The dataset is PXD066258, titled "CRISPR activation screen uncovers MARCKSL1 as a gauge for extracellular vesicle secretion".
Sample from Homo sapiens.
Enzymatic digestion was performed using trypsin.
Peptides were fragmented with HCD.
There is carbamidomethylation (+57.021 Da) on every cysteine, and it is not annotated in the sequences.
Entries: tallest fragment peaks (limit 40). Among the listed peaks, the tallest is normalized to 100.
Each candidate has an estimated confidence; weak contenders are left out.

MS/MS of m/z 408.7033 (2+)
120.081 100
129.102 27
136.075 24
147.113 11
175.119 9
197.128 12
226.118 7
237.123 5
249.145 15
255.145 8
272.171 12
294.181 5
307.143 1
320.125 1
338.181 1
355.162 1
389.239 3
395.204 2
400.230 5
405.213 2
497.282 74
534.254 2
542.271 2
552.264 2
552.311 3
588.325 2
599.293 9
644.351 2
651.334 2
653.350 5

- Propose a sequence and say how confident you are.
  DGFPQPR (99%)

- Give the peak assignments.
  [(120.081, "Imm-F"), (175.119, "y(1)"), (226.118, "PQ internal"), (249.145, "y(4) 2+"), (255.145, "y(2)-NH3"), (272.171, "y(2)"), (320.125, "b(3)"), (400.230, "y(3)"), (497.282, "y(4)"), (644.351, "y(5)")]

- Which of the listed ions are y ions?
  y1, y2, y3, y4 and y5.

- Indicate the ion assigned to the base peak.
  The signal at m/z 120.081 corresponds to Imm-F, namely the immonium ion of phenylalanine.